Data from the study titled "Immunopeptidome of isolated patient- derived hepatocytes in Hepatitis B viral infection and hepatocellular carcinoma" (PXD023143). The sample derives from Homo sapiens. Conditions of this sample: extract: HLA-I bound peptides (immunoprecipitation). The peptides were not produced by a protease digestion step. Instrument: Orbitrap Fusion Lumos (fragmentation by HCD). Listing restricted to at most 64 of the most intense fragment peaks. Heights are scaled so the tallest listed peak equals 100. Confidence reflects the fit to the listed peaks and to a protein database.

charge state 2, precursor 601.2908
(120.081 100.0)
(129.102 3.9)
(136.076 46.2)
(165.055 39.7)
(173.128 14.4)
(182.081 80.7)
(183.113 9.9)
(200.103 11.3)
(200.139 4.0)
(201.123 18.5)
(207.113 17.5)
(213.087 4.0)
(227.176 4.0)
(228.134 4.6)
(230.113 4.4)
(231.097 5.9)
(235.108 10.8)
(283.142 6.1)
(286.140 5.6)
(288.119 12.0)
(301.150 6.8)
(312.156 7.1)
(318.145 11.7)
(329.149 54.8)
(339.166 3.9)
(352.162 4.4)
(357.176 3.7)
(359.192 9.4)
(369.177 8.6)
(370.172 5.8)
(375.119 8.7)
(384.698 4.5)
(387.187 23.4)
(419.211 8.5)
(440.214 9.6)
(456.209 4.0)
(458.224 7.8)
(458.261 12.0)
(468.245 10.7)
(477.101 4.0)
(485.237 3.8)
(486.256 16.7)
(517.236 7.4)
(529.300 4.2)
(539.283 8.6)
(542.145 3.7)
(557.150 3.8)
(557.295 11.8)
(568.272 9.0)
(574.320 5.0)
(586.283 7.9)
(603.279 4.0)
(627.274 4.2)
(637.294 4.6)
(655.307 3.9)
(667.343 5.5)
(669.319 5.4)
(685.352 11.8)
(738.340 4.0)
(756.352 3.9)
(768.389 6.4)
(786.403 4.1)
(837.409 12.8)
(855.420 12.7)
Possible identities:
  VTEGVAQTSFY [high, 99%]
Chemical formula: C54H80N12O19; Calculated mass: 1200.5663 Da; Intensity explained: 74%; Cleavages seen: 8 of 10; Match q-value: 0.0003; Source protein: HLA class II histocompatibility antigen, DO alpha chain (HLA-DOA, P06340); Position in protein: 154-164; Species: Homo sapiens; Observed mass: 1200.567 Da; Residues the ladder does not order: V1-T2, E3-G4
Matched peaks:
(120.081 100.0) <imm(F)>
(129.102 3.9) <none>
(136.076 46.2) <imm(Y)>
(165.055 39.7) <none>
(173.128 14.4) <a2>
(182.081 80.7) <y1>
(183.113 9.9) <b2-H2O>
(200.103 11.3) <int AQ>
(200.139 4.0) <none>
(201.123 18.5) <b2>
(207.113 17.5) <int SF-CO>
(213.087 4.0) <int TE-H2O>
(227.176 4.0) <none>
(228.134 4.6) <int GVA>
(230.113 4.4) <int QT>
(231.097 5.9) <int TE>
(235.108 10.8) <int SF>
(283.142 6.1) <int AQT-H2O>
(286.140 5.6) <int EGV>
(288.119 12.0) <int TEG>
(301.150 6.8) <int AQT>
(312.156 7.1) <b3-H2O>
(318.145 11.7) <none>
(329.149 54.8) <y2>
(339.166 3.9) <none>
(352.162 4.4) <none>
(357.176 3.7) <int EGVA>
(359.192 9.4) <a4>
(369.177 8.6) <b4-H2O>
(370.172 5.8) <none>
(375.119 8.7) <none>
(384.698 4.5) <none>
(387.187 23.4) <b4>
(419.211 8.5) <none>
(440.214 9.6) <none>
(456.209 4.0) <none>
(458.224 7.8) <none>
(458.261 12.0) <a5>
(468.245 10.7) <b5-H2O>
(477.101 4.0) <none>
(485.237 3.8) <none>
(486.256 16.7) <b5>
(517.236 7.4) <none>
(529.300 4.2) <a6>
(539.283 8.6) <b6-H2O>
(542.145 3.7) <none>
(557.150 3.8) <none>
(557.295 11.8) <b6>
(568.272 9.0) <none>
(574.320 5.0) <none>
(586.283 7.9) <none>
(603.279 4.0) <none>
(627.274 4.2) <y5-H2O>
(637.294 4.6) <none>
(655.307 3.9) <none>
(667.343 5.5) <b7-H2O>
(669.319 5.4) <none>
(685.352 11.8) <b7>
(738.340 4.0) <none>
(756.352 3.9) <none>
(768.389 6.4) <b8-H2O>
(786.403 4.1) <b8>
(837.409 12.8) <none>
(855.420 12.7) <b9-H2O>